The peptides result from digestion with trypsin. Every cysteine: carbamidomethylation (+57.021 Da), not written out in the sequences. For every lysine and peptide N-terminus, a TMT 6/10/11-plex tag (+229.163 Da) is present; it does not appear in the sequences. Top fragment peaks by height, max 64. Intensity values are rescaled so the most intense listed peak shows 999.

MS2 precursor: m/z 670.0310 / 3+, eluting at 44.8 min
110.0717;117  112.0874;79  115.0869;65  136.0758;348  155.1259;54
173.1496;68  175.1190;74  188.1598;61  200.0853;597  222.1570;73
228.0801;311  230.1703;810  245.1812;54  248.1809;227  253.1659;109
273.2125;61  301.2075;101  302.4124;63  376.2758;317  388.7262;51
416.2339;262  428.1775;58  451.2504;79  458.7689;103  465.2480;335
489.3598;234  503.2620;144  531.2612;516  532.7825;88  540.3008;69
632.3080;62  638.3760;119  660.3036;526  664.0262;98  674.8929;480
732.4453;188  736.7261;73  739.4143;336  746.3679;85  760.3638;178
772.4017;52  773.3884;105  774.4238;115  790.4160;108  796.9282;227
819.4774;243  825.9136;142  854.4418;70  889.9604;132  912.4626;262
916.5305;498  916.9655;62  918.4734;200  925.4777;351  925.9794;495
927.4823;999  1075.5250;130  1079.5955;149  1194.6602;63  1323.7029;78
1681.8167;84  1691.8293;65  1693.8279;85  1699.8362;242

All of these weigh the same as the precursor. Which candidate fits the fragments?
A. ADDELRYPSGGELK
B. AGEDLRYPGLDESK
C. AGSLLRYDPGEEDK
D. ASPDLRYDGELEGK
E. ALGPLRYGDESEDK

The answer is A, ADDELRYPSGGELK. Count the b and y ions that match: 20 for A, 4 for B, 3 for C, 3 for D and 3 for E.

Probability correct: 99%
Labelled peaks:
* 112.09 = Imm-R-NH3
* 136.08 = Imm-Y
* 230.17 = intact tag
* 245.18 = y2²⁺
* 273.21 = a1
* 301.21 = b1
* 376.28 = y1
* 416.23 = b2
* 428.18 = internal-PSGGE
* 458.77 = y7²⁺
* 465.25 = b6²⁺
* 489.36 = y2
* 503.26 = a3
* 531.26 = b3
* 540.30 = y8²⁺
* 632.31 = a4
* 660.30 = b4
* 664.03 = precursor-H2O³⁺
* 674.89 = y10²⁺
* 732.45 = y5
* 739.41 = y11²⁺
* 760.36 = b12²⁺
* 773.39 = b5
* 796.93 = y12²⁺
* 819.48 = y6
* 854.44 = y13²⁺
* 912.46 = b6-NH3
* 916.53 = y7
* 1075.53 = b7-NH3
* 1079.60 = y8